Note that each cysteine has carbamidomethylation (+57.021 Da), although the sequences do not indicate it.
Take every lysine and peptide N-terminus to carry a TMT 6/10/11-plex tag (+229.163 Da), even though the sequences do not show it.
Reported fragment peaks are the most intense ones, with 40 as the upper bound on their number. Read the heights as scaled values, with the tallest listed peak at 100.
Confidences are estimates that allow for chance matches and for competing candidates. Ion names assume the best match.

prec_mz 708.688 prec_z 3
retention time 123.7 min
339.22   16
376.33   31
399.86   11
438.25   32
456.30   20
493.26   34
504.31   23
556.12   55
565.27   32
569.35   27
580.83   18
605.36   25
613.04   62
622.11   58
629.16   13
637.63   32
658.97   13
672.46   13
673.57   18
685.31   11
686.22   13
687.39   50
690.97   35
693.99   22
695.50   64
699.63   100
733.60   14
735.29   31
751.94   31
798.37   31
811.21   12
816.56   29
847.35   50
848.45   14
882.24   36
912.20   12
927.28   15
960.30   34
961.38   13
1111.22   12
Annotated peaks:
| m/z | ion |
|---|---|
| 493.26 | y4 |
| 622.11 | y5 |
| 735.29 | y6 |
| 882.24 | y7 |
| 798.37 | b5 |
| 399.86 | b5^2 |
| 927.28 | b6 |
| 565.27 | b8^2 |
| 695.50 | b10^2 |
| 751.94 | b11^2 |
| 816.56 | b12^2 |
| 456.30 | b2-NH3 |
| 569.35 | b3-NH3 |
| 613.04 | b9-H2O^2 |
| 686.22 | b10-H2O^2 |
Putative peptide: ENLLVEDSLM[Oxidation]IECSAR
Confidence: 90%
Formula: C85[13C]4H151N22[15N]O32S2 | Theoretical neutral mass: 2123.0441 Da | Bond coverage: 7 of 15 | Organism: Homo sapiens | Observed mass: 2123.042 Da | Stretches of unproven order: E1-V5, D7-S8, C13-R16

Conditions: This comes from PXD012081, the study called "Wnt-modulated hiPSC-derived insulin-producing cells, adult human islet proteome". Sample species: Homo sapiens. The digesting enzyme was trypsin. Tandem mass spectra were obtained on Orbitrap Fusion by means of CID fragmentation. Expect fragment mass errors of up to 0.5 m/z.